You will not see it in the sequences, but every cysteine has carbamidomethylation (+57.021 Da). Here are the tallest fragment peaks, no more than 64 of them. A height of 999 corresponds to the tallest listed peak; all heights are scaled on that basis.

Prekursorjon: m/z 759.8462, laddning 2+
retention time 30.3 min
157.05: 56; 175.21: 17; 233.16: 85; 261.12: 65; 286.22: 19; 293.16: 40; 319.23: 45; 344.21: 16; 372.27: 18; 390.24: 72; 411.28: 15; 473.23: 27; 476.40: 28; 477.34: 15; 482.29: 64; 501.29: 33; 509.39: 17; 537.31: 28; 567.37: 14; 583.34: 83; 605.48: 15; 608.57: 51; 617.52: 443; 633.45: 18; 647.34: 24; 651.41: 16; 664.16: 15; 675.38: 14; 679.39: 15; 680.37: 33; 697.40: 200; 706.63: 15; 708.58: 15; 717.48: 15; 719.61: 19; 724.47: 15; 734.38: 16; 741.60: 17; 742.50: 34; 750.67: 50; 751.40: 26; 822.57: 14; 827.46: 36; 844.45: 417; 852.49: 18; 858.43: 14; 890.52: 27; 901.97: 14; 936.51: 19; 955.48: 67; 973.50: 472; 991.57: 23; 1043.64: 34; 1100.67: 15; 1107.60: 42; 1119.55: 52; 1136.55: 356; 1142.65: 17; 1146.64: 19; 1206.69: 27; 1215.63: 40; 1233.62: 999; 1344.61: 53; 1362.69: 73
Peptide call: GVEPYEFNTYGSR, probability 99%
Formula: C68H95N17O23
Monoisotopic mass: 1517.6787 Da
Mass error: -0.5 ppm
Backbone bonds with an ion: 10 of 12
Precursor neutral mass: 1517.678 Da
Order not shown by the fragments: G1-V2, G11-S12
Fragment matches: 175.21: y(1) | 319.23: y(3) | 482.29: y(4) | 583.34: y(5) | 697.40: y(6) | 844.45: y(7) | 973.50: y(8) | 1136.55: y(9) | 1233.62: y(10) | 617.52: y(10)²⁺ | 1362.69: y(11) | 675.38: b(6) | 936.51: b(8) | 680.37: y(6)-NH3 | 827.46: y(7)-NH3 | 955.48: y(8)-H2O | 1119.55: y(9)-NH3 | 1215.63: y(10)-H2O | 647.34: a(6)

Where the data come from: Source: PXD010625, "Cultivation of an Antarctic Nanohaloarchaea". The study cultivates the Antarctic nanohaloarchaeon Candidatus Nanohaloarchaeum antarcticus and shows it depends on the haloarchaeal host Halorubrum lacusprofundi. Proteomics of an enrichment co-culture rich in the nanohaloarchaeon assessed its metabolic pathways and the very large SPEARE protein. Protein from one culture was separated by gel electrophoresis into molecular-weight slices, and each slice was analysed. Experimental condition: run type: fraction series; organism: Candidatus Nanohaloarchaeum antarcticus with Halorubrum lacusprofundi (enrichment co-culture); material: cells (whole cell protein extract); extract: SDS-PAGE gel slice, in-gel trypsin digest; fraction: gel slice 95-175 kDa. Digestion of the proteins employed trypsin. These spectra were measured on Orbitrap Fusion Lumos. Fragment masses are of low resolution, good to about 0.5 m/z.